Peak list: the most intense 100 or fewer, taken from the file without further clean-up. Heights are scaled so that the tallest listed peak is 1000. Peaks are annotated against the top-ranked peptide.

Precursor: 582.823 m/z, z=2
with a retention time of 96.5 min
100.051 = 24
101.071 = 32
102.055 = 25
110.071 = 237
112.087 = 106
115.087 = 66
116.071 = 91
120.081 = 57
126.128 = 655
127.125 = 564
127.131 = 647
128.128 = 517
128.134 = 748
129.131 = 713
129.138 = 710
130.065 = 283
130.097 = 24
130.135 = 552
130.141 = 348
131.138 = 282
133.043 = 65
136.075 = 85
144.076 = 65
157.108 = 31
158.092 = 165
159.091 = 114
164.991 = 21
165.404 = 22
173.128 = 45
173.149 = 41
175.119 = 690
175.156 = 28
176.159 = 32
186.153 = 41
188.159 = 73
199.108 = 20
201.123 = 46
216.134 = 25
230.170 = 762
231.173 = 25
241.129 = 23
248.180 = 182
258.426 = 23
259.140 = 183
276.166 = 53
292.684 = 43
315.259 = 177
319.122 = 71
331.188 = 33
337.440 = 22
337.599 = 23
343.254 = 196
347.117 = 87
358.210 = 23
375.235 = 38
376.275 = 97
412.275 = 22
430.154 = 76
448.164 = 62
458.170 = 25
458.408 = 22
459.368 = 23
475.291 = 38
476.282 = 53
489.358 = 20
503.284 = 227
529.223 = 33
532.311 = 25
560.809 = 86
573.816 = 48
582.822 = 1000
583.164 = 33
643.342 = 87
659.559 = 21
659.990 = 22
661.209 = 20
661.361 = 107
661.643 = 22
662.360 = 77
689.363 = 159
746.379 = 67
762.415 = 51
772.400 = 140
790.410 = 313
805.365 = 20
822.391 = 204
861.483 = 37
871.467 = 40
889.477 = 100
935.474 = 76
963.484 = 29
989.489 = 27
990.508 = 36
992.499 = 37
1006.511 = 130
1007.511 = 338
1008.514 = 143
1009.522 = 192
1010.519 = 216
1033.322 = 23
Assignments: {"175.12": "y1 +R", "276.17": "y2 +T", "375.24": "y3 +V", "476.28": "y4 +T", "822.39": "y6 +C(+57.02)W", "343.25": "b1 +(+229.16)-I", "503.28": "b2 +C(+57.02)", "689.36": "b3 +W", "790.41": "b4 +T", "889.48": "b5 +V", "157.11": "y1-H2O", "158.09": "y1-NH3", "259.14": "y2-NH3", "358.21": "y3-NH3", "805.37": "y6-NH3", "772.40": "b4-H2O", "871.47": "b5-H2O", "315.26": "a1", "475.29": "a2", "762.42": "a4", "861.48": "a5", "573.82": "prec-H2O++", "582.82": "prec++", "430.15": "int(C(+57.02)WT-H2O)", "448.16": "int(C(+57.02)WT)", "112.09": "imm. R-NH3", "133.04": "imm. C(cam)", "159.09": "imm. W", "230.17": "intact tag", "126.13": "reporter ion", "127.13": "reporter ion", "127.13": "reporter ion", "128.13": "reporter ion", "128.13": "reporter ion", "129.13": "reporter ion", "129.14": "reporter ion", "130.14": "reporter ion", "130.14": "reporter ion", "131.14": "reporter ion", "231.17": "intact tag 13C"}
Peptide candidates:
  (+229.16)-IC(+57.02)WTVTR [0.99]
Modified residues: a TMT 6/10/11-plex tag on the N-terminus and carbamidomethylation on C2
Formula: C49[13C]4H86N13[15N]O13S
Monoisotopic mass: 1163.6324 Da
Share of listed intensity explained: 73%
From protein: Protein C-mannosyl-transferase DPY19L1 (Dpy19l1, A6X919)
Position in protein: 204-210
Organism: Mus musculus
Precursor neutral mass: 1163.631 Da
Residues the ladder does not order: none

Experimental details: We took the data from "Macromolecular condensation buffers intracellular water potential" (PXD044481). The biological material was derived from Mus musculus. Primary mouse lung fibroblasts were adapted for two weeks to different temperatures and medium osmolarities to study proteome and phosphoproteome adaptation to changes in water potential. Ten samples (five conditions in duplicate) were TMT-labelled, pooled and fractionated. The sample: material: primary lung fibroblasts; tmt channels: control, hypoosmotic, hyperosmotic, low temperature, high temperature (duplicates) mixed in one run. Proteolysis was carried out with trypsin. The measurements used Q Exactive as the mass spectrometer and HCD for fragmentation.